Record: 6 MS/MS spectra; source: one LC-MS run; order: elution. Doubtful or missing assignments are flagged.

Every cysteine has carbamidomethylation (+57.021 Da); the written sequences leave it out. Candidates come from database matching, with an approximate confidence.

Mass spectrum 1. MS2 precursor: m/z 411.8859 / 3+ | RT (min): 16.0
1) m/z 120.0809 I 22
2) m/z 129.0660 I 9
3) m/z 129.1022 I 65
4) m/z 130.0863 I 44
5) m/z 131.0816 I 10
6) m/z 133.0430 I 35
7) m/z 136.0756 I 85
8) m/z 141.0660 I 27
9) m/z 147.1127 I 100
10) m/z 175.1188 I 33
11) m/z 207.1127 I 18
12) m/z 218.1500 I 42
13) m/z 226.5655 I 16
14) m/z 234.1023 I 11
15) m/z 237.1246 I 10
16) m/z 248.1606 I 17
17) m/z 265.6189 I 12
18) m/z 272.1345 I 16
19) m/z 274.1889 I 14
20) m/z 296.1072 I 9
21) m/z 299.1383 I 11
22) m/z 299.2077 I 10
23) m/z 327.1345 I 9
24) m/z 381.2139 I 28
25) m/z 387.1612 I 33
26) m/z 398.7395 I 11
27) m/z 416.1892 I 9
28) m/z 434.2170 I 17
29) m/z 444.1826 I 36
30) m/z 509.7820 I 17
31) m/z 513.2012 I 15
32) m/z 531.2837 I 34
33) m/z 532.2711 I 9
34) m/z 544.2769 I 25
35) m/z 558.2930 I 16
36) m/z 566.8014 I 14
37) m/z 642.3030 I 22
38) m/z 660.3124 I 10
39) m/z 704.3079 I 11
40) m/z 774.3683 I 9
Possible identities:
  TNTERVESAVK, good, 90%
Calculated mass: 1232.6361 Da
Precursor error: -0.2 ppm
From protein: Hydrogenase, Fe-only (Ferpe_0292, H9UA90)
Peaks accounted for:
1) m/z 120.0809 I 22 [n/a]
2) m/z 129.0660 I 9 [n/a]
3) m/z 129.1022 I 65 [y1-H2O]
4) m/z 130.0863 I 44 [y1-NH3]
5) m/z 131.0816 I 10 [n/a]
6) m/z 133.0430 I 35 [n/a]
7) m/z 136.0756 I 85 [n/a]
8) m/z 141.0660 I 27 [n/a]
9) m/z 147.1127 I 100 [y1]
10) m/z 175.1188 I 33 [n/a]
11) m/z 207.1127 I 18 [n/a]
12) m/z 218.1500 I 42 [n/a]
13) m/z 226.5655 I 16 [n/a]
14) m/z 234.1023 I 11 [n/a]
15) m/z 237.1246 I 10 [n/a]
16) m/z 248.1606 I 17 [n/a]
17) m/z 265.6189 I 12 [n/a]
18) m/z 272.1345 I 16 [n/a]
19) m/z 274.1889 I 14 [n/a]
20) m/z 296.1072 I 9 [n/a]
21) m/z 299.1383 I 11 [b3-H2O]
22) m/z 299.2077 I 10 [y3-H2O]
23) m/z 327.1345 I 9 [n/a]
24) m/z 381.2139 I 28 [n/a]
25) m/z 387.1612 I 33 [n/a]
26) m/z 398.7395 I 11 [n/a]
27) m/z 416.1892 I 9 [n/a]
28) m/z 434.2170 I 17 [n/a]
29) m/z 444.1826 I 36 [n/a]
30) m/z 509.7820 I 17 [y9++]
31) m/z 513.2012 I 15 [n/a]
32) m/z 531.2837 I 34 [n/a]
33) m/z 532.2711 I 9 [n/a]
34) m/z 544.2769 I 25 [b10++]
35) m/z 558.2930 I 16 [y10-NH3++]
36) m/z 566.8014 I 14 [y10++]
37) m/z 642.3030 I 22 [n/a]
38) m/z 660.3124 I 10 [n/a]
39) m/z 704.3079 I 11 [n/a]
40) m/z 774.3683 I 9 [n/a]

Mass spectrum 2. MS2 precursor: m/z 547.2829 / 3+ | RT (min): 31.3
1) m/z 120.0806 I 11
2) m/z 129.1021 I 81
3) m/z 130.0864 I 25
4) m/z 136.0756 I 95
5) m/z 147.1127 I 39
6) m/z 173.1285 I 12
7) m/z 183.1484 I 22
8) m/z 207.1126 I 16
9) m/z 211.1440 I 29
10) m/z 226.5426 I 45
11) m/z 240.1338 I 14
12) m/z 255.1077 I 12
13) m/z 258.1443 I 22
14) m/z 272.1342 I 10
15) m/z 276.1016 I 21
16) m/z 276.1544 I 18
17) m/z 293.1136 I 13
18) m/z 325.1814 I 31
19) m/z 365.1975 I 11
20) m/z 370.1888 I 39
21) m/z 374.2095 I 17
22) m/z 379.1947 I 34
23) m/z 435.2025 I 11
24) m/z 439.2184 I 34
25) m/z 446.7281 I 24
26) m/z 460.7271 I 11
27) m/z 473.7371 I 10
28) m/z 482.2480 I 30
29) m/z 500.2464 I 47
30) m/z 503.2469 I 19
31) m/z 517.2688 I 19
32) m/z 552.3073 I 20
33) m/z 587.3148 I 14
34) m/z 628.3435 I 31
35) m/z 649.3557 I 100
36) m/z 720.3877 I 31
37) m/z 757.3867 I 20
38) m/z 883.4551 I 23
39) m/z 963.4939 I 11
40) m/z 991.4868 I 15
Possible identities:
  DRVEKEYAPLYEK, tentative, 50%
  DRVEKEYAPIYEK, tentative, 50%
Peaks accounted for under the best match:
1) m/z 120.0806 I 11 [n/a]
2) m/z 129.1021 I 81 [y1-H2O]
3) m/z 130.0864 I 25 [y1-NH3]
4) m/z 136.0756 I 95 [Y immonium]
5) m/z 147.1127 I 39 [y1]
6) m/z 173.1285 I 12 [n/a]
7) m/z 183.1484 I 22 [internal PL-CO]
8) m/z 207.1126 I 16 [n/a]
9) m/z 211.1440 I 29 [internal PL]
10) m/z 226.5426 I 45 [n/a]
11) m/z 240.1338 I 14 [n/a]
12) m/z 255.1077 I 12 [b2-NH3]
13) m/z 258.1443 I 22 [y2-H2O]
14) m/z 272.1342 I 10 [b2]
15) m/z 276.1016 I 21 [n/a]
16) m/z 276.1544 I 18 [y2]
17) m/z 293.1136 I 13 [internal EY]
18) m/z 325.1814 I 31 [y5++]
19) m/z 365.1975 I 11 [n/a]
20) m/z 370.1888 I 39 [b6-H2O++]
21) m/z 374.2095 I 17 [internal PLY]
22) m/z 379.1947 I 34 [b6++]
23) m/z 435.2025 I 11 [n/a]
24) m/z 439.2184 I 34 [y3]
25) m/z 446.7281 I 24 [n/a]
26) m/z 460.7271 I 11 [b7++]
27) m/z 473.7371 I 10 [n/a]
28) m/z 482.2480 I 30 [n/a]
29) m/z 500.2464 I 47 [b4]
30) m/z 503.2469 I 19 [internal PLYE]
31) m/z 517.2688 I 19 [n/a]
32) m/z 552.3073 I 20 [y4]
33) m/z 587.3148 I 14 [n/a]
34) m/z 628.3435 I 31 [b5]
35) m/z 649.3557 I 100 [y5]
36) m/z 720.3877 I 31 [y6]
37) m/z 757.3867 I 20 [b6]
38) m/z 883.4551 I 23 [y7]
39) m/z 963.4939 I 11 [a8]
40) m/z 991.4868 I 15 [b8]

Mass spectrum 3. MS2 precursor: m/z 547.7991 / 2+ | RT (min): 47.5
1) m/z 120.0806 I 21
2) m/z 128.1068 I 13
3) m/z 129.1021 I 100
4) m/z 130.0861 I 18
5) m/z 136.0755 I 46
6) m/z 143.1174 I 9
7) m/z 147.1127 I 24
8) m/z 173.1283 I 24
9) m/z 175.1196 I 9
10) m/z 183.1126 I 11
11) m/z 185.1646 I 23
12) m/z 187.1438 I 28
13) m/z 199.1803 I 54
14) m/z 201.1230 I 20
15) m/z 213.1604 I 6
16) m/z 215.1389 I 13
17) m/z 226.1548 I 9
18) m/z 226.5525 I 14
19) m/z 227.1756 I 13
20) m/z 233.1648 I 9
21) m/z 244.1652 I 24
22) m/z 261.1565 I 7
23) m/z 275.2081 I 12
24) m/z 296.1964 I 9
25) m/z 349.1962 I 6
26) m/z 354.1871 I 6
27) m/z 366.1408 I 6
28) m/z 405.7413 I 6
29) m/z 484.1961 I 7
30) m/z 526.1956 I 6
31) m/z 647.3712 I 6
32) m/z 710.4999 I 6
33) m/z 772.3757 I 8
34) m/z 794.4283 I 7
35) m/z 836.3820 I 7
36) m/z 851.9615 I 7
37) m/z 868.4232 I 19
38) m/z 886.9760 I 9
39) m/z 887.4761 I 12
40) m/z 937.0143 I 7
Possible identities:
  IISSGMYVPK, good, 90%
Calculated mass: 1093.5842 Da
Precursor error: -0.5 ppm
From protein: 3-oxoacyl-(Acyl-carrier-protein) synthase III (Ferpe_0636, H9UB72)
Peaks accounted for:
1) m/z 120.0806 I 21 [n/a]
2) m/z 128.1068 I 13 [n/a]
3) m/z 129.1021 I 100 [y1-H2O]
4) m/z 130.0861 I 18 [y1-NH3]
5) m/z 136.0755 I 46 [Y immonium]
6) m/z 143.1174 I 9 [n/a]
7) m/z 147.1127 I 24 [y1]
8) m/z 173.1283 I 24 [n/a]
9) m/z 175.1196 I 9 [n/a]
10) m/z 183.1126 I 11 [n/a]
11) m/z 185.1646 I 23 [n/a]
12) m/z 187.1438 I 28 [n/a]
13) m/z 199.1803 I 54 [a2]
14) m/z 201.1230 I 20 [n/a]
15) m/z 213.1604 I 6 [n/a]
16) m/z 215.1389 I 13 [n/a]
17) m/z 226.1548 I 9 [y2-H2O]
18) m/z 226.5525 I 14 [n/a]
19) m/z 227.1756 I 13 [b2]
20) m/z 233.1648 I 9 [n/a]
21) m/z 244.1652 I 24 [y2]
22) m/z 261.1565 I 7 [n/a]
23) m/z 275.2081 I 12 [n/a]
24) m/z 296.1964 I 9 [b3-H2O]
25) m/z 349.1962 I 6 [n/a]
26) m/z 354.1871 I 6 [n/a]
27) m/z 366.1408 I 6 [n/a]
28) m/z 405.7413 I 6 [n/a]
29) m/z 484.1961 I 7 [n/a]
30) m/z 526.1956 I 6 [n/a]
31) m/z 647.3712 I 6 [n/a]
32) m/z 710.4999 I 6 [n/a]
33) m/z 772.3757 I 8 [n/a]
34) m/z 794.4283 I 7 [n/a]
35) m/z 836.3820 I 7 [n/a]
36) m/z 851.9615 I 7 [n/a]
37) m/z 868.4232 I 19 [y8]
38) m/z 886.9760 I 9 [n/a]
39) m/z 887.4761 I 12 [n/a]
40) m/z 937.0143 I 7 [n/a]

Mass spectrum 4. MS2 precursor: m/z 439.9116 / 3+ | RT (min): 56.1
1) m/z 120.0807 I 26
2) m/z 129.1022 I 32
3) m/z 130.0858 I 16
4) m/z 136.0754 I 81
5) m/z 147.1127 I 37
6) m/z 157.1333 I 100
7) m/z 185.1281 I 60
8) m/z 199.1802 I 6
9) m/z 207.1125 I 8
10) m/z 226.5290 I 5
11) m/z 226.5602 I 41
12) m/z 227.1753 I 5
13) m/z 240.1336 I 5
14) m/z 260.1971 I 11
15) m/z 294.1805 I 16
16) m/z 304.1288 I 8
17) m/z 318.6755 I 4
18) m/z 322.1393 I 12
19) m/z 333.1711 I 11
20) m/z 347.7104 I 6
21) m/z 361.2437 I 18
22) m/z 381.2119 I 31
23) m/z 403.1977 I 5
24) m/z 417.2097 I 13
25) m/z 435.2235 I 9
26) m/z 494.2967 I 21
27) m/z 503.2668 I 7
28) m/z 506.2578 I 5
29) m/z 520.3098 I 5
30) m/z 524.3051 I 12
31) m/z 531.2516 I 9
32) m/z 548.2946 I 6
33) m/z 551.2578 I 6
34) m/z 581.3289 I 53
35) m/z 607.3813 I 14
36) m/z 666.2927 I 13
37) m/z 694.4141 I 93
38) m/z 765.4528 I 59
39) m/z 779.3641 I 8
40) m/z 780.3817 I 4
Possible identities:
  QKQYYLISFK, firm, 99%
Calculated mass: 1316.7129 Da
Precursor error: +0.1 ppm
From protein: Beta-glucanase/beta-glucan synthetase (Ferpe_0450, H9UAP7)
Peaks accounted for:
1) m/z 120.0807 I 26 [b2-H2O++]
2) m/z 129.1022 I 32 [y1-H2O]
3) m/z 130.0858 I 16 [y1-NH3]
4) m/z 136.0754 I 81 [Y immonium]
5) m/z 147.1127 I 37 [y1]
6) m/z 157.1333 I 100 [n/a]
7) m/z 185.1281 I 60 [n/a]
8) m/z 199.1802 I 6 [n/a]
9) m/z 207.1125 I 8 [n/a]
10) m/z 226.5290 I 5 [n/a]
11) m/z 226.5602 I 41 [n/a]
12) m/z 227.1753 I 5 [n/a]
13) m/z 240.1336 I 5 [b2-NH3]
14) m/z 260.1971 I 11 [n/a]
15) m/z 294.1805 I 16 [y2]
16) m/z 304.1288 I 8 [n/a]
17) m/z 318.6755 I 4 [n/a]
18) m/z 322.1393 I 12 [n/a]
19) m/z 333.1711 I 11 [n/a]
20) m/z 347.7104 I 6 [n/a]
21) m/z 361.2437 I 18 [n/a]
22) m/z 381.2119 I 31 [y3]
23) m/z 403.1977 I 5 [n/a]
24) m/z 417.2097 I 13 [n/a]
25) m/z 435.2235 I 9 [n/a]
26) m/z 494.2967 I 21 [y4]
27) m/z 503.2668 I 7 [n/a]
28) m/z 506.2578 I 5 [n/a]
29) m/z 520.3098 I 5 [n/a]
30) m/z 524.3051 I 12 [n/a]
31) m/z 531.2516 I 9 [b4-NH3]
32) m/z 548.2946 I 6 [n/a]
33) m/z 551.2578 I 6 [n/a]
34) m/z 581.3289 I 53 [n/a]
35) m/z 607.3813 I 14 [y5]
36) m/z 666.2927 I 13 [n/a]
37) m/z 694.4141 I 93 [n/a]
38) m/z 765.4528 I 59 [n/a]
39) m/z 779.3641 I 8 [n/a]
40) m/z 780.3817 I 4 [n/a]

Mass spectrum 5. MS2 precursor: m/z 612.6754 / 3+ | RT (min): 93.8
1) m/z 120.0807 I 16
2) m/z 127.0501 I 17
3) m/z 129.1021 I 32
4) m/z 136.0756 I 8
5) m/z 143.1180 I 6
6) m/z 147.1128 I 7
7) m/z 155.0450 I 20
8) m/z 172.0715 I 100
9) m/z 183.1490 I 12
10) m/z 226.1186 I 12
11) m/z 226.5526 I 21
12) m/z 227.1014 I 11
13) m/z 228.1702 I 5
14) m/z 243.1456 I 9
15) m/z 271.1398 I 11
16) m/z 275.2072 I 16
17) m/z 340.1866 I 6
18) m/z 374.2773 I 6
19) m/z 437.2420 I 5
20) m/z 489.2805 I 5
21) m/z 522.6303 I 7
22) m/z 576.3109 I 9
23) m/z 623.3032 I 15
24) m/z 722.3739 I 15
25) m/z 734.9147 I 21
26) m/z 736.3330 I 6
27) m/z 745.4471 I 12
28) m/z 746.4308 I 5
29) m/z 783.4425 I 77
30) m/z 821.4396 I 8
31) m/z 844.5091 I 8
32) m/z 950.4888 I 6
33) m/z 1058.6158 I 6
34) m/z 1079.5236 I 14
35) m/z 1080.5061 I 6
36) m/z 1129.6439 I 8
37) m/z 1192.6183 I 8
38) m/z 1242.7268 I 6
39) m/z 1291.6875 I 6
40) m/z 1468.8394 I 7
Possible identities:
  GNVPPELADVVEEIVKK, firm, 99%
Calculated mass: 1835.0040 Da
Precursor error: +0.2 ppm
From protein: L-asparaginase/GlutRNAGln amidotransferase subunit D (Ferpe_1903, H9UEK9)
Peaks accounted for:
1) m/z 120.0807 I 16 [n/a]
2) m/z 127.0501 I 17 [n/a]
3) m/z 129.1021 I 32 [y1-H2O]
4) m/z 136.0756 I 8 [n/a]
5) m/z 143.1180 I 6 [n/a]
6) m/z 147.1128 I 7 [y1]
7) m/z 155.0450 I 20 [b2-NH3]
8) m/z 172.0715 I 100 [b2]
9) m/z 183.1490 I 12 [n/a]
10) m/z 226.1186 I 12 [n/a]
11) m/z 226.5526 I 21 [n/a]
12) m/z 227.1014 I 11 [internal PE]
13) m/z 228.1702 I 5 [internal VK]
14) m/z 243.1456 I 9 [a3]
15) m/z 271.1398 I 11 [b3]
16) m/z 275.2072 I 16 [y2]
17) m/z 340.1866 I 6 [internal PEL]
18) m/z 374.2773 I 6 [y3]
19) m/z 437.2420 I 5 [internal PPEL]
20) m/z 489.2805 I 5 [n/a]
21) m/z 522.6303 I 7 [y14+++]
22) m/z 576.3109 I 9 [n/a]
23) m/z 623.3032 I 15 [internal PPELAD]
24) m/z 722.3739 I 15 [n/a]
25) m/z 734.9147 I 21 [y13++]
26) m/z 736.3330 I 6 [n/a]
27) m/z 745.4471 I 12 [y6]
28) m/z 746.4308 I 5 [n/a]
29) m/z 783.4425 I 77 [y14++]
30) m/z 821.4396 I 8 [n/a]
31) m/z 844.5091 I 8 [y7]
32) m/z 950.4888 I 6 [n/a]
33) m/z 1058.6158 I 6 [y9]
34) m/z 1079.5236 I 14 [n/a]
35) m/z 1080.5061 I 6 [n/a]
36) m/z 1129.6439 I 8 [y10]
37) m/z 1192.6183 I 8 [n/a]
38) m/z 1242.7268 I 6 [y11]
39) m/z 1291.6875 I 6 [n/a]
40) m/z 1468.8394 I 7 [y13]

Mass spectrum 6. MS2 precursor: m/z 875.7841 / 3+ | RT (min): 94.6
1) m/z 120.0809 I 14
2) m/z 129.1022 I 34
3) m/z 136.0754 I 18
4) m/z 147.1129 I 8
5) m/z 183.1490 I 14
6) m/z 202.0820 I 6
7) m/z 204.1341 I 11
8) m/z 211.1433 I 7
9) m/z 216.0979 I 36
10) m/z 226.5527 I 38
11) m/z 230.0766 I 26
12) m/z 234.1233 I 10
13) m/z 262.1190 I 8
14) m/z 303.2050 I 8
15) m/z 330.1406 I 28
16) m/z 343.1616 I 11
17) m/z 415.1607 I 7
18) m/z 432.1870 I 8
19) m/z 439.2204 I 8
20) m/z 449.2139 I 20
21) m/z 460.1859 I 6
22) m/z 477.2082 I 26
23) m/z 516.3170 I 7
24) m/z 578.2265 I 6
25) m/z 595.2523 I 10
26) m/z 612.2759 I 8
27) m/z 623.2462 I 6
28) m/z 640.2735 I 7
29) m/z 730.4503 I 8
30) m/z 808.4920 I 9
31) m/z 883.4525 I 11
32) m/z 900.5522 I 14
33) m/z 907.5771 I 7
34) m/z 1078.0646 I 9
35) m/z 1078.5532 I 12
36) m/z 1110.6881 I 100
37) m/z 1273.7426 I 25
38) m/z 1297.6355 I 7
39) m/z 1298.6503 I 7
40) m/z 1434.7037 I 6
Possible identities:
  NDIKPFVTLYHWDLPYALYEK, good, 90%
Calculated mass: 2624.3315 Da
Precursor error: -0.4 ppm
From protein: Beta-glucosidase (Ferpe_0040, H9U9K9)
Peaks accounted for:
1) m/z 120.0809 I 14 [F immonium]
2) m/z 129.1022 I 34 [y1-H2O]
3) m/z 136.0754 I 18 [Y immonium]
4) m/z 147.1129 I 8 [y1]
5) m/z 183.1490 I 14 [n/a]
6) m/z 202.0820 I 6 [a2]
7) m/z 204.1341 I 11 [n/a]
8) m/z 211.1433 I 7 [n/a]
9) m/z 216.0979 I 36 [n/a]
10) m/z 226.5527 I 38 [n/a]
11) m/z 230.0766 I 26 [b2]
12) m/z 234.1233 I 10 [n/a]
13) m/z 262.1190 I 8 [n/a]
14) m/z 303.2050 I 8 [n/a]
15) m/z 330.1406 I 28 [n/a]
16) m/z 343.1616 I 11 [b3]
17) m/z 415.1607 I 7 [n/a]
18) m/z 432.1870 I 8 [n/a]
19) m/z 439.2204 I 8 [y3]
20) m/z 449.2139 I 20 [n/a]
21) m/z 460.1859 I 6 [n/a]
22) m/z 477.2082 I 26 [n/a]
23) m/z 516.3170 I 7 [n/a]
24) m/z 578.2265 I 6 [n/a]
25) m/z 595.2523 I 10 [n/a]
26) m/z 612.2759 I 8 [n/a]
27) m/z 623.2462 I 6 [n/a]
28) m/z 640.2735 I 7 [n/a]
29) m/z 730.4503 I 8 [n/a]
30) m/z 808.4920 I 9 [n/a]
31) m/z 883.4525 I 11 [y7]
32) m/z 900.5522 I 14 [n/a]
33) m/z 907.5771 I 7 [n/a]
34) m/z 1078.0646 I 9 [y17++]
35) m/z 1078.5532 I 12 [n/a]
36) m/z 1110.6881 I 100 [n/a]
37) m/z 1273.7426 I 25 [n/a]
38) m/z 1297.6355 I 7 [y10]
39) m/z 1298.6503 I 7 [n/a]
40) m/z 1434.7037 I 6 [y11]
Probable second peptide in the scan: TNNFYPLGLTLNVVGK (2+), giving 204.1341 = y2 | 216.0979 = b2 | 303.2050 = y3 | 330.1406 = b3 | 477.2082 = b4 | 516.3170 = y5 | 640.2735 = b5 | 730.4503 = y7 | 900.5522 = y9 | 1110.6881 = y11 | 1273.7426 = y12

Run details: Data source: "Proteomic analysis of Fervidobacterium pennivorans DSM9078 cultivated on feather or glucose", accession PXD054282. The biological source of the sample is Fervidobacterium pennivorans DSM 9078. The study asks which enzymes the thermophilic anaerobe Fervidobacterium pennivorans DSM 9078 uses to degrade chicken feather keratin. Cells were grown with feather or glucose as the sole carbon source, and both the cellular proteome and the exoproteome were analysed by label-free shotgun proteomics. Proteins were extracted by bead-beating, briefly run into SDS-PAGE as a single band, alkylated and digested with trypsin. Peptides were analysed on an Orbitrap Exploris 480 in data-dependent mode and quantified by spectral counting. Sample conditions: strain: DSM 9078; genome: CP003260. The protease here was trypsin. Analysis was carried out on Orbitrap Exploris 480.